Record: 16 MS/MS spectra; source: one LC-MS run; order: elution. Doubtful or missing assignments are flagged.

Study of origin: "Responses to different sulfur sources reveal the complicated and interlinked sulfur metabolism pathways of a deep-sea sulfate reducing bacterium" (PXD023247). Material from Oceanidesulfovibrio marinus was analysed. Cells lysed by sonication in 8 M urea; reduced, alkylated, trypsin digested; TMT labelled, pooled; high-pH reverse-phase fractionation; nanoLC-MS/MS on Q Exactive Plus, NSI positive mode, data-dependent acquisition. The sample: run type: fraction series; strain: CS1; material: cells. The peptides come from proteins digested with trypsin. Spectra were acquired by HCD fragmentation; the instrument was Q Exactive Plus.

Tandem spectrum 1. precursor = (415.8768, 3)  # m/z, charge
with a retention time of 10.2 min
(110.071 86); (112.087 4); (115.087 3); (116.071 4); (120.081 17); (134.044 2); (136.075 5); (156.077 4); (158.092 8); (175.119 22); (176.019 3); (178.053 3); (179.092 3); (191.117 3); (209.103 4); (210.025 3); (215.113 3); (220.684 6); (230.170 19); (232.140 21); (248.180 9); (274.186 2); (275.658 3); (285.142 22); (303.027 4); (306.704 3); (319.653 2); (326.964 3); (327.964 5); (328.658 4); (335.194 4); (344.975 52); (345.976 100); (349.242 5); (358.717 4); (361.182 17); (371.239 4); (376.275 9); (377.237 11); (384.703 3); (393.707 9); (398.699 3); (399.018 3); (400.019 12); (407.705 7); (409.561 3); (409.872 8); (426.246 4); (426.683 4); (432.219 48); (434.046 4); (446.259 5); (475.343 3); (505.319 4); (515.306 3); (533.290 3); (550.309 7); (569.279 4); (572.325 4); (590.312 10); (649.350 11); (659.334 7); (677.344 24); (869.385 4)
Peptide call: [+229.1629]-FS[-18.0106]SGSHAEGR
Confidence: toss-up, 60%
Close rivals: [+229.1629]-FSS[-18.0106]GSHAEGR (long shot, 20%); [+229.1629]-FSSGS[-18.0106]HAEGR (long shot, 10%)
Same sequence; the site is what is uncertain.
Protein match: Adenylyl-sulfate reductase subunit alpha (DQK91_00230, A0A6P1ZPA3); Taxon: Oceanidesulfovibrio marinus
Fragment annotation, taking the likeliest candidate: imm(H) 110.071 | imm(R-NH3) 112.087 | imm(F) 120.081 | y1-NH3 158.092 | y1 175.119 | int(HA) 209.103 | y2-NH3 215.113 | cleaved tag 230.170 | y2 232.140 | y5^2+ 285.142 | y6-H2O^2+ 319.653 | y6^2+ 328.658 | a1 349.242 | y3 361.182 | b1 377.237 | b6-H2O^2+ 398.699 | b6^2+ 407.705 | parent-H2O^3+ 409.872 | y9-NH3^2+ 426.683 | y4 432.219 | b2 446.259 | b3 533.290 | y5 569.279 | b4 590.312 | a5 649.350 | b5-H2O 659.334 | b5 677.344 | y9 869.385

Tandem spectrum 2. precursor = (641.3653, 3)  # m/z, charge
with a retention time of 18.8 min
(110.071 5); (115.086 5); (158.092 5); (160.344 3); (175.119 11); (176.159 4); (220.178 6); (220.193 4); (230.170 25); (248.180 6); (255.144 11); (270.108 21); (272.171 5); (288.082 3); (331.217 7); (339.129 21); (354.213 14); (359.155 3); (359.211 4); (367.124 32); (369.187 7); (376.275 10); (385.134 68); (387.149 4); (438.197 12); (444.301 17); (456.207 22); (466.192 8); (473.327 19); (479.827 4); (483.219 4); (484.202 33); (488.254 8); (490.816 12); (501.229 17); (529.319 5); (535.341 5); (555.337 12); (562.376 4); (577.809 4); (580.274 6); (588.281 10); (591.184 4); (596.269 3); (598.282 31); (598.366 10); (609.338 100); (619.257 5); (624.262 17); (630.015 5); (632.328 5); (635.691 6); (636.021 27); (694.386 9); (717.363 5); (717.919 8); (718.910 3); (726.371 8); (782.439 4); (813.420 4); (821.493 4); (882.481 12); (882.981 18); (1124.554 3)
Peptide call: [+229.1629]-EEPVEEGAK[+229.1629]PK[+229.1629] + a sodium ion in place of a proton (+21.982 Da) (site open)
Confidence: toss-up, 40%
Fragment annotation: cleaved tag 230.170 | a1 331.217 | b1 359.211 | y1 376.275 | y2 473.327 | y5^2+ 479.827 | b2 488.254 | y6^2+ 555.337 | parent-NH3^3+ 635.691 | y9^2+ 717.919 | y10^2+ 782.439 | b5 813.420

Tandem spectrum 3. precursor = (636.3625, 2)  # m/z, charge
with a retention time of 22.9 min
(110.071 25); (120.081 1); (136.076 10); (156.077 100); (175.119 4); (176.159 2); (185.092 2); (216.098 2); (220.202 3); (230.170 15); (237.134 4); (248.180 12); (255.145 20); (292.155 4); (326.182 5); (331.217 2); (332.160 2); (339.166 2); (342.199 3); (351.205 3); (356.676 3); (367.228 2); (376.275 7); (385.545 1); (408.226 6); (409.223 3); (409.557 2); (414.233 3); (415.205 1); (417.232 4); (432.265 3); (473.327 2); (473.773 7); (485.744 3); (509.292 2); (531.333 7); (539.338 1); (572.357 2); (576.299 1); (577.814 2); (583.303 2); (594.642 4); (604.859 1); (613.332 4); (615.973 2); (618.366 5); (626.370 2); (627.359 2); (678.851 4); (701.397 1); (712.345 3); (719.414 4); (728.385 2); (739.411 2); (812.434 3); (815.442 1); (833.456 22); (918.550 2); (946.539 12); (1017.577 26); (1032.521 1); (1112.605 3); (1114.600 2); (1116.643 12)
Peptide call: [+229.1629]-TTVSTNLAVH
Confidence: near certain, 99%
Modified residues: a TMT 6/10/11-plex tag on the N-terminus; Specificity: one end was not made by the enzyme
Fragment annotation: imm(H) 110.071 | y1 156.077 | int(TN) 216.098 | cleaved tag 230.170 | y2-H2O 237.134 | y2 255.145 | y3 326.182 | b1 331.217 | b2 432.265 | b3 531.333 | b4 618.366 | parent-H2O^2+ 627.359 | b5-H2O 701.397 | b5 719.414 | b6-H2O 815.442 | b6 833.456 | a7 918.550 | b7 946.539 | b8 1017.577 | b9 1116.643

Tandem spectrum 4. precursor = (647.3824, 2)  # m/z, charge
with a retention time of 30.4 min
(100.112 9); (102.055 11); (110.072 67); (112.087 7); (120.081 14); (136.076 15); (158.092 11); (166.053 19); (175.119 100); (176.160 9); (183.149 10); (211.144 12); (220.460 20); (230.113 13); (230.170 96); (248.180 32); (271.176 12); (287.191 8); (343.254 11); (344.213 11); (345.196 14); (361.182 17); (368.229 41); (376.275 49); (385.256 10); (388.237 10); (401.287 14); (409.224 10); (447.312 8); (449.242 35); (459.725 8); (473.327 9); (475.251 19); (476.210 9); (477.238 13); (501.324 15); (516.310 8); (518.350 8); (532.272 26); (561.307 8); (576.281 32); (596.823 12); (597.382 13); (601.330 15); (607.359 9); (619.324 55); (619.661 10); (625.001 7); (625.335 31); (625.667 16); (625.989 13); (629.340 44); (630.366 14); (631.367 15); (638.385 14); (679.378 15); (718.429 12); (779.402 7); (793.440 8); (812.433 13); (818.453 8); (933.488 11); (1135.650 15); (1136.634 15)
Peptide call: [+229.1629]-GTIWSGSK[+229.1629]
Confidence: long shot, 35%
Close rivals: [+229.1629]-GTLWSGSK[+229.1629] (long shot, 35%)
These differ only by I and L, which have the same mass.
Fragment annotation, taking the likeliest candidate: cleaved tag 230.170 | b1 287.191 | y1 376.275 | b2 388.237 | a3 473.327 | b3 501.324 | y4 607.359 | y5 793.440

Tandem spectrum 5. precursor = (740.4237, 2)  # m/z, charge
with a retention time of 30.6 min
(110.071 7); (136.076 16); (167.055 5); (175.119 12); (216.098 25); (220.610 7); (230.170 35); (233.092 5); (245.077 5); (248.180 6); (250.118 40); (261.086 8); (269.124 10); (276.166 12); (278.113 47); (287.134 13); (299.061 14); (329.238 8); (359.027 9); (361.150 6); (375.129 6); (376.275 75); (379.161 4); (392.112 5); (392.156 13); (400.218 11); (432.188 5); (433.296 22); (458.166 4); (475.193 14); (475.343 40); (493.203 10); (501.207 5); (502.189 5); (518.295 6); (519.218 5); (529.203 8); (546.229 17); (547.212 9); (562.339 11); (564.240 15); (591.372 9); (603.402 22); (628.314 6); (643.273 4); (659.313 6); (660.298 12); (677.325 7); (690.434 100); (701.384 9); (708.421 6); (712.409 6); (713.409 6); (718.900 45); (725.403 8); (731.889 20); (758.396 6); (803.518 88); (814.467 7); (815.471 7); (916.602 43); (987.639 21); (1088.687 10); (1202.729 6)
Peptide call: NYNTAIISQVK[+229.1629]
Confidence: near certain, 99%
Modified residues: a TMT 6/10/11-plex tag on K11; Protein match: Phosphoenolpyruvate synthase (DQK91_06945, A0A6P1ZK04); Taxon: Oceanidesulfovibrio marinus
Fragment annotation: imm(Y) 136.076 | int(NT) 216.098 | cleaved tag 230.170 | a2 250.118 | b2-NH3 261.086 | int(NTA-H2O) 269.124 | b2 278.113 | int(NTA) 287.134 | int(YNT-H2O) 361.150 | b3-NH3 375.129 | y1 376.275 | int(YNT) 379.161 | b3 392.156 | int(NTAI) 400.218 | b4-H2O 475.193 | y2 475.343 | b4 493.203 | b5-H2O 546.229 | b5-NH3 547.212 | b5 564.240 | y3 603.402 | b6-H2O 659.313 | b6-NH3 660.298 | b6 677.325 | y4 690.434 | y5 803.518 | y6 916.602 | y7 987.639 | y8 1088.687 | y9 1202.729

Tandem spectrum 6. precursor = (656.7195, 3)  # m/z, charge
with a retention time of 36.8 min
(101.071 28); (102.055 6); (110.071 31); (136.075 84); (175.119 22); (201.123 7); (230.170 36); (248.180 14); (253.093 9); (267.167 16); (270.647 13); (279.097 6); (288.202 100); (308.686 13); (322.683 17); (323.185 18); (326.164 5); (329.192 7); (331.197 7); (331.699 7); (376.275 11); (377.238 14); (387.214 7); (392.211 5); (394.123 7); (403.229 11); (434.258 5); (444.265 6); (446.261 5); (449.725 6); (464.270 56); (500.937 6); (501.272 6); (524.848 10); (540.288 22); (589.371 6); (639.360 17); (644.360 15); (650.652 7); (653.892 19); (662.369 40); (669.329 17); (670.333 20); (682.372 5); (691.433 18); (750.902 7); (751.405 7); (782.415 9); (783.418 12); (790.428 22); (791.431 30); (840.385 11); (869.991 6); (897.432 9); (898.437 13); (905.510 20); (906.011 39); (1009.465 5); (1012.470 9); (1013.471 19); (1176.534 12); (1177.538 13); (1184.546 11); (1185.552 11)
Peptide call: [+229.1629]-GFIDEEK[+229.1629]PAFK[+229.1629]
Confidence: very likely, 85%
Modified residues: a TMT 6/10/11-plex tag on the N-terminus, a TMT 6/10/11-plex tag on K7 and a TMT 6/10/11-plex tag on K11; Protein match: Branched-chain amino acid ABC transporter substrate-binding protein (DQK91_04950, A0A6P1ZNW6); Taxon: Oceanidesulfovibrio marinus; Specificity: one end was not made by the enzyme
Fragment annotation: imm(E) 102.055 | cleaved tag 230.170 | y1 376.275 | b2 434.258 | y5^2+ 524.848 | y6^2+ 589.371 | b7^2+ 639.360 | b4-H2O 644.360 | y7^2+ 653.892 | b4 662.369 | y4 691.433

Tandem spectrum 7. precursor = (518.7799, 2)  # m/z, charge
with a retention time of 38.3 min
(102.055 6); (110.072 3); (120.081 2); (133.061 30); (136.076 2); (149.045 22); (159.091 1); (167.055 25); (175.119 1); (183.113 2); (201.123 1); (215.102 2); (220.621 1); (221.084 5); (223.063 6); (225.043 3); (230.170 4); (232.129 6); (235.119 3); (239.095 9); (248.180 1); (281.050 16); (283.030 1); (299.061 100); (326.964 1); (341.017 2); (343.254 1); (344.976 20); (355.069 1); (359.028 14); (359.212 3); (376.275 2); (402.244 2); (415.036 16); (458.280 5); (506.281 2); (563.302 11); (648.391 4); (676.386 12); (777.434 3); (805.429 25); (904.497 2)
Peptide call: [+229.1629]-EFGIEVN
Confidence: near certain, 99%
Modified residues: a TMT 6/10/11-plex tag on the N-terminus; Protein match: Small ribosomal subunit protein uS3 (rpsC, A0A6P1ZF95); Taxon: Oceanidesulfovibrio marinus; Specificity: one end was not made by the enzyme
Fragment annotation: imm(E) 102.055 | imm(F) 120.081 | y1 133.061 | y2-NH3 215.102 | cleaved tag 230.170 | y2 232.129 | b1 359.212 | b2 506.281 | b3 563.302 | a4 648.391 | b4 676.386 | a5 777.434 | b5 805.429 | b6 904.497

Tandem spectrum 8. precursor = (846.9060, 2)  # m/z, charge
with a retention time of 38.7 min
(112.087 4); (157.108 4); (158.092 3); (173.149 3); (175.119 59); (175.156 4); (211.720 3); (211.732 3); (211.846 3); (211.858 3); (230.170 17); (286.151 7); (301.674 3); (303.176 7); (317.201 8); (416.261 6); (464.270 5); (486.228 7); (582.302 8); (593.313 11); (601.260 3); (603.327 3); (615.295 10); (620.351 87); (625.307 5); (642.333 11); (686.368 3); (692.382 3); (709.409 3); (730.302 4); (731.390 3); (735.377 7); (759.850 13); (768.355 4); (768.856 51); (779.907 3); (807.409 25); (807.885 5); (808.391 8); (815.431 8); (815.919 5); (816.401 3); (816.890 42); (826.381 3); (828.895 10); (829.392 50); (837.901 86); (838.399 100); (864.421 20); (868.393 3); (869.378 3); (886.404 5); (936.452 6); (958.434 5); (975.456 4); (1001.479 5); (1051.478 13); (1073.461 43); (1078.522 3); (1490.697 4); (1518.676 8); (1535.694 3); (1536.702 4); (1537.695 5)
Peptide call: [+229.1629]-SFEVDEDGFLQR plus a sodium ion in place of a proton (+21.982 Da), site not determined
Confidence: very likely, 90%
Protein match: Sulfite reductase (tusE, A0A6P1ZFL0); Taxon: Oceanidesulfovibrio marinus
Fragment annotation: imm(R-NH3) 112.087 | y1-H2O 157.108 | y1-NH3 158.092 | y1 175.119 | cleaved tag 230.170 | y2-NH3 286.151 | y2 303.176 | b1 317.201 | y3 416.261 | b2 464.270 | y5-NH3 603.327 | b3 615.295 | y5 620.351 | y6 735.377 | b5 829.392 | parent-H2O^2+ 837.901 | parent-NH3^2+ 838.399 | y7 864.421 | b6 958.434 | b7 1073.461 | y9 1078.522

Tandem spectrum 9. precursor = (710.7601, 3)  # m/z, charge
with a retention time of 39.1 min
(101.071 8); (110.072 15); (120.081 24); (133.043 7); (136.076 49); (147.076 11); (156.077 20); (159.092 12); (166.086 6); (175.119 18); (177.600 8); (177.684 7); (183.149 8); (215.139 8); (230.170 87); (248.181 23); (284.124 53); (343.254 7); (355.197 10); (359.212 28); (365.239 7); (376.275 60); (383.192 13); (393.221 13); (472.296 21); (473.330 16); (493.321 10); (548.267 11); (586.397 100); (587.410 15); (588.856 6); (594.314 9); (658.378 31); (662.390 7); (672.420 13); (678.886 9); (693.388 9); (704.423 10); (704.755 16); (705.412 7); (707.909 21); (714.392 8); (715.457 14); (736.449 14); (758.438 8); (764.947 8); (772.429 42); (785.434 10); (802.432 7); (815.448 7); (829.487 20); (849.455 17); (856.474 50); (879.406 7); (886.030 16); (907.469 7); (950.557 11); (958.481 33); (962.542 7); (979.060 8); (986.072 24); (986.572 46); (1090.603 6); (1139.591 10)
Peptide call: [+229.1629]-ELWQGDK[+229.1629]VEPLK[+229.1629] at M+1
Confidence: near certain, 98%
Modified residues: a TMT 6/10/11-plex tag on the N-terminus, a TMT 6/10/11-plex tag on K7 and a TMT 6/10/11-plex tag on K12
Fragment annotation: imm(Q) 101.071 | imm(W) 159.092 | cleaved tag 230.170 | b1 359.212 | y1 376.275 | b2 472.296 | y6^2+ 586.397 | b3 658.378 | y8^2+ 672.420 | parent-H2O^3+ 704.423 | parent-NH3^3+ 704.755 | b8^2+ 707.909 | y4 715.457 | y9^2+ 736.449 | b9^2+ 772.429 | y10^2+ 829.487 | y11^2+ 886.030 | b6 958.481

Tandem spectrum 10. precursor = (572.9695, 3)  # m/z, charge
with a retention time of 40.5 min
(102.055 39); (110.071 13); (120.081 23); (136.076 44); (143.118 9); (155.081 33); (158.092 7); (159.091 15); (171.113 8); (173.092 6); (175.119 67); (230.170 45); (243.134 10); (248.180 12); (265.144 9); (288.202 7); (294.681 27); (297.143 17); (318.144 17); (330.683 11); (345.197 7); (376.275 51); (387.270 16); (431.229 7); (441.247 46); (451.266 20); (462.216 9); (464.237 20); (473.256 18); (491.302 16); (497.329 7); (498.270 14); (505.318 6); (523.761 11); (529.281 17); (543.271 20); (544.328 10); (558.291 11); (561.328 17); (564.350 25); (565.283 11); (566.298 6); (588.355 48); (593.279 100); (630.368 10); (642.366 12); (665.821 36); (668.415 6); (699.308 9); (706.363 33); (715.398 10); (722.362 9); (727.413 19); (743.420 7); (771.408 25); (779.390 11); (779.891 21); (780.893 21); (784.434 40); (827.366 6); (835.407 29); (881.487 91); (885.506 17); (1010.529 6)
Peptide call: [+229.1629]-SM[+15.9949]ELEPGYLYLR at M+1
Confidence: near certain, 99%
Modified residues: a TMT 6/10/11-plex tag on the N-terminus and oxidation on M2
Fragment annotation: imm(E) 102.055 | imm(Y) 136.076 | int(PG) 155.081 | y1-NH3 158.092 | y1 175.119 | cleaved tag 230.170 | int(EL) 243.134 | y2 288.202 | int(PGY) 318.144 | int(PGYL) 431.229 | y7^2+ 441.247 | y3 451.266 | b2 464.237 | b3-CH4SO 529.281 | y4 564.350 | a3 565.283 | b3 593.279 | b4-CH4SO 642.366 | b4 706.363 | y5 727.413 | b5-CH4SO 771.408 | y6 784.434 | b5 835.407 | y7 881.487 | y8 1010.529

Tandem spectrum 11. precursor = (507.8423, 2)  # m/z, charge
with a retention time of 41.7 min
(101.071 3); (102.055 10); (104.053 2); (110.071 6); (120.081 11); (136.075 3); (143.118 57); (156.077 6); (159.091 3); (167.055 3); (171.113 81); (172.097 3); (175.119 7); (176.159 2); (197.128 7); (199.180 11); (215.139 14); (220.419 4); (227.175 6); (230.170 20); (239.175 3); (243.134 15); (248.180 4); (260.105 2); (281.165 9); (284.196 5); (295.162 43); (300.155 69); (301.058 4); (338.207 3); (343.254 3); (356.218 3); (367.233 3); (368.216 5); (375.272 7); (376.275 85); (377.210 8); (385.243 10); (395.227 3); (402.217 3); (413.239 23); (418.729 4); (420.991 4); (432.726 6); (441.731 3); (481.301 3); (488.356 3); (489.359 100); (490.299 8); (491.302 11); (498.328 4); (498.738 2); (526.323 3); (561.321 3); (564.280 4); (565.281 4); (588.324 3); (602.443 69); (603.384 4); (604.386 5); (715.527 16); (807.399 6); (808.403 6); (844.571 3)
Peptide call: GLEIILK[+229.1629]
Confidence: very likely, 95%
Modified residues: a TMT 6/10/11-plex tag on K7; Protein match: Periplasmic [NiFe] hydrogenase large subunit (DQK91_07035, A0A6P1ZIP9); Taxon: Oceanidesulfovibrio marinus
Fragment annotation: imm(E) 102.055 | a2 143.118 | b2 171.113 | int(II-CO) 199.180 | int(LE-CO) 215.139 | int(II) 227.175 | cleaved tag 230.170 | int(LE) 243.134 | b3 300.155 | int(LEI-H2O) 338.207 | int(LEI) 356.218 | y1 376.275 | a4 385.243 | b4-H2O 395.227 | b4 413.239 | y2 489.359 | a5 498.328 | b5 526.323 | y3 602.443 | y4 715.527 | y5 844.571

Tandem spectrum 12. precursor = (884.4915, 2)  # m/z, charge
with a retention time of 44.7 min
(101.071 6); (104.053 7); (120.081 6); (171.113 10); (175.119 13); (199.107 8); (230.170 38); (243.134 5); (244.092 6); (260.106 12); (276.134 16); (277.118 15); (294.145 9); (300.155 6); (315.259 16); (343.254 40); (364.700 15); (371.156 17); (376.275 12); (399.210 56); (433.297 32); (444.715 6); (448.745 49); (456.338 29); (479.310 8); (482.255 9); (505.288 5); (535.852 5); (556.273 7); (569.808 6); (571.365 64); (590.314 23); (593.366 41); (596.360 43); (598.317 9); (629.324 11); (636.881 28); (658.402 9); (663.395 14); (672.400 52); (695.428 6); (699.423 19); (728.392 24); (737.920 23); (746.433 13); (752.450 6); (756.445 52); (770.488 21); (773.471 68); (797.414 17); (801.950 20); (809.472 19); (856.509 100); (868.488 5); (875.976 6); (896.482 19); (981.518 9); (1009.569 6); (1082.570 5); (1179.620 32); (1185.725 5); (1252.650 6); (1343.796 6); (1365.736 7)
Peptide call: [+229.1629]-K[+229.1629]LEQLDSAMQF
Confidence: very likely, 90%
Close rivals: [+229.1629]-LK[+229.1629]EQLDSAMQF (long shot, 5%)
Two adjacent residues could be the other way round.
Modified residues: a TMT 6/10/11-plex tag on the N-terminus and a TMT 6/10/11-plex tag on K1; Protein match: DNA-binding response regulator (DQK91_09430, A0A6P1ZGI1); Taxon: Oceanidesulfovibrio marinus; Specificity: one end was not made by the enzyme
Fragment annotation, taking the likeliest candidate: imm(Q) 101.071 | imm(M) 104.053 | imm(F) 120.081 | cleaved tag 230.170 | y2-H2O 276.134 | y2-NH3 277.118 | y2 294.145 | b5^2+ 535.852 | b6^2+ 593.366 | b7^2+ 636.881 | b8-H2O^2+ 663.395 | b8^2+ 672.400 | b9^2+ 737.920 | b10^2+ 801.950 | parent-NH3^2+ 875.976 | b6 1185.725 | b8 1343.796

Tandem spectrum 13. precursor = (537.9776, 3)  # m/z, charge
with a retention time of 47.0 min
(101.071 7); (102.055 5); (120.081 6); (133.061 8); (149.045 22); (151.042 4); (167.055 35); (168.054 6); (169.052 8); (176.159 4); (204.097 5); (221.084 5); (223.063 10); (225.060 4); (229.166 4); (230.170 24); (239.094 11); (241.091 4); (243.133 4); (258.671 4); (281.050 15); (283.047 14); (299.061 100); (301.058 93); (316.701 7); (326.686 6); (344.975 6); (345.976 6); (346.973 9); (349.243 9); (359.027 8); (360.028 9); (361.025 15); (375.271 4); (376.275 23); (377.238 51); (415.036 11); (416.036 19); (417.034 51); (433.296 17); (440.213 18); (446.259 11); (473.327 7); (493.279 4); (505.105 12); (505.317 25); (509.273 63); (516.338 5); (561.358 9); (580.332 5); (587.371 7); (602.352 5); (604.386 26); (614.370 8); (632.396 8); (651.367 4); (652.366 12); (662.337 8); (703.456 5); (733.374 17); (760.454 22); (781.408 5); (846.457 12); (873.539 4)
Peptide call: [+229.1629]-SMVDAILAM[+15.9949]GK[+229.1629] at M+2
Confidence: very likely, 90%
Modified residues: a TMT 6/10/11-plex tag on the N-terminus, oxidation on M9 and a TMT 6/10/11-plex tag on K11
Fragment annotation: cleaved tag 230.170 | y1 376.275 | y2 433.296 | y3 580.332 | y4-CH4SO 587.371 | y4 651.367 | y4 13C 652.366 | b4 662.337 | b5 733.374 | b6 846.457

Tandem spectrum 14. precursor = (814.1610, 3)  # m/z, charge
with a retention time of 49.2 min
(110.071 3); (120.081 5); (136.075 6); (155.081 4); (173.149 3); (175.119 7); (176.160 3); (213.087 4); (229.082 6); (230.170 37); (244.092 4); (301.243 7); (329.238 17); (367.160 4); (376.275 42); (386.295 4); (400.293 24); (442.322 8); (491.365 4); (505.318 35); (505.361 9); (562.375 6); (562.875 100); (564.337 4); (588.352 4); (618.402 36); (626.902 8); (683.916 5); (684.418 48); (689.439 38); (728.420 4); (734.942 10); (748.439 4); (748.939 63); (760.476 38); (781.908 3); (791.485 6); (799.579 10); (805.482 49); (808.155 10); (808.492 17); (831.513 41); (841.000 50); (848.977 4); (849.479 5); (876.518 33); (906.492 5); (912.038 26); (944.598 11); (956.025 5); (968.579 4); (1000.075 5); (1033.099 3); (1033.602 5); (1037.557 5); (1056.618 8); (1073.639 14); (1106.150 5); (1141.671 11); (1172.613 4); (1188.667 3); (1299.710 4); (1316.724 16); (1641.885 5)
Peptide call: [+229.1629]-VLK[+229.1629]PLDQDEIAAALEK[+229.1629]
Confidence: near certain, 99%
Modified residues: a TMT 6/10/11-plex tag on the N-terminus, a TMT 6/10/11-plex tag on K3 and a TMT 6/10/11-plex tag on K16; Protein match: Response regulator (DQK91_00740, A0A6P1ZPL4); Taxon: Oceanidesulfovibrio marinus; Specificity: one end was not made by the enzyme
Fragment annotation: cleaved tag 230.170 | int(DQ) 244.092 | a1 301.243 | b1 329.238 | y1 376.275 | b3^2+ 400.293 | b2 442.322 | y2 505.318 | b5^2+ 505.361 | b6^2+ 562.875 | y3 618.402 | b7^2+ 626.902 | b8^2+ 684.418 | y4 689.439 | b9^2+ 748.939 | y5 760.476 | b3 799.579 | b10^2+ 805.482 | parent-H2O^3+ 808.155 | parent-H2O^3+ 13C 808.492 | y6 831.513 | b11^2+ 841.000 | b12^2+ 876.518 | b13^2+ 912.038 | y7 944.598 | b14^2+ 968.579 | y14^2+ 1000.075 | b15^2+ 1033.099 | b15^2+ 13C 1033.602 | y15^2+ 1056.618 | y8 1073.639 | y9 1188.667 | y10 1316.724 | y13 1641.885

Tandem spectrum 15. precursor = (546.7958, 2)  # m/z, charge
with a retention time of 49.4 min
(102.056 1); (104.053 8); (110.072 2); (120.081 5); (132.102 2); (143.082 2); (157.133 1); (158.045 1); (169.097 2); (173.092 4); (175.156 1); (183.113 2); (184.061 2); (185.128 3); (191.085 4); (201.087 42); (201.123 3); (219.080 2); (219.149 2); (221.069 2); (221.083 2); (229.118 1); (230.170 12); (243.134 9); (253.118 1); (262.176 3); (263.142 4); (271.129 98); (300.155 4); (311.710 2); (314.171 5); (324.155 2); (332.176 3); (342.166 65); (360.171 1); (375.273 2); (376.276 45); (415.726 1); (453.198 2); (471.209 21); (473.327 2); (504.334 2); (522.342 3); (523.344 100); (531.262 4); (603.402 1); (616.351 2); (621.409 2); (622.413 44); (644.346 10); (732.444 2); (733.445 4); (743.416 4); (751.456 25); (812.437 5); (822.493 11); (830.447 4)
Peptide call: [+229.1629]-DEGIVSML
Confidence: likely, 75%
Fragment annotation: imm(E) 102.056 | imm(M) 104.053 | y1 132.102 | cleaved tag 230.170 | y2 263.142 | b3 531.262 | a4 616.351 | b4 644.346 | b5 743.416 | b6-H2O 812.437 | b6 830.447

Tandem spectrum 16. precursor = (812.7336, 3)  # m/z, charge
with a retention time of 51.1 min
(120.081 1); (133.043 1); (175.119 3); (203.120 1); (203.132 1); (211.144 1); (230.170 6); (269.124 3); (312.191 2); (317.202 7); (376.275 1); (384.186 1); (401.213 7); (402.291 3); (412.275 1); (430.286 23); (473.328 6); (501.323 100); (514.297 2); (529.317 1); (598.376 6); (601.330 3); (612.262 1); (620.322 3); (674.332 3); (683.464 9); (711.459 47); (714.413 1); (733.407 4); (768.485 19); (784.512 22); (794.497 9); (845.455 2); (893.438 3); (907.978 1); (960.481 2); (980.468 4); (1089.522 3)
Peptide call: [+229.1629]-TW[+31.9898]AIC[+57.0215]SPGNVEDMLSLPER
Confidence: toss-up, 40%
Fragment annotation: imm(C(cam)) 133.043 | y1 175.119 | cleaved tag 230.170 | y3-NH3 384.186 | y3 401.213 | y4 514.297 | y5 601.330 | b3 620.322 | y6 714.413 | b4 733.407 | y7 845.455 | b5 893.438 | y8 960.481 | b6 980.468 | y9 1089.522